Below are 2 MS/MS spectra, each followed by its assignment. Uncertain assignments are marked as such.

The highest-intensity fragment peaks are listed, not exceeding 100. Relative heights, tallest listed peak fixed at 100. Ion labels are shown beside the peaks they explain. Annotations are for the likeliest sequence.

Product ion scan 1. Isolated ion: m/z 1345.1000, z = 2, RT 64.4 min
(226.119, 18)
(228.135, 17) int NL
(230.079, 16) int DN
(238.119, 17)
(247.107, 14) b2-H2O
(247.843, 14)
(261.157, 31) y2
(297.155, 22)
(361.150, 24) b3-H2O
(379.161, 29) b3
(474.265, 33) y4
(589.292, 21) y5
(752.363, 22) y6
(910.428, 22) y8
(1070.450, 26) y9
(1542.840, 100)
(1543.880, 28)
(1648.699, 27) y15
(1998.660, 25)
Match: YTNLSYIGEGAYGMVC(cam)SAYDNVNK (probable, 90%)
Species: Homo sapiens

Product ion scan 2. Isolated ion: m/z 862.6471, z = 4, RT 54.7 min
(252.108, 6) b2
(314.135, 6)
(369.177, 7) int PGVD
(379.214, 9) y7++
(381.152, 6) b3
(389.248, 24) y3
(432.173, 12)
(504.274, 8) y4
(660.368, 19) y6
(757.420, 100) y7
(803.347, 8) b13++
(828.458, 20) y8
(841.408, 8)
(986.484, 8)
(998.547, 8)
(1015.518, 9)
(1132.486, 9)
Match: NHEEEM(ox)KEFSSQLAGQVNVEMDAAPGVDLTR (possible, 60%); NHEEEMKEFSSQLAGQVNVEM(ox)DAAPGVDLTR (unlikely, 30%)
The doubt is over which residue is modified.
Species: Homo sapiens

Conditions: The sample material stems from Homo sapiens. The study examines how intrinsic aging and photoaging change the proteomic composition of the human dermal extracellular matrix. Skin from six donors in two groups (likely young and aged) was sampled at the hip, the inner arm (sun-protected) and the forearm (sun-exposed). Each sample was split into sequential cellular, soluble ECM and insoluble ECM fractions, which were analysed separately. Digestion of the proteins employed trypsin. Mass spectrometer: LTQ Orbitrap Velos.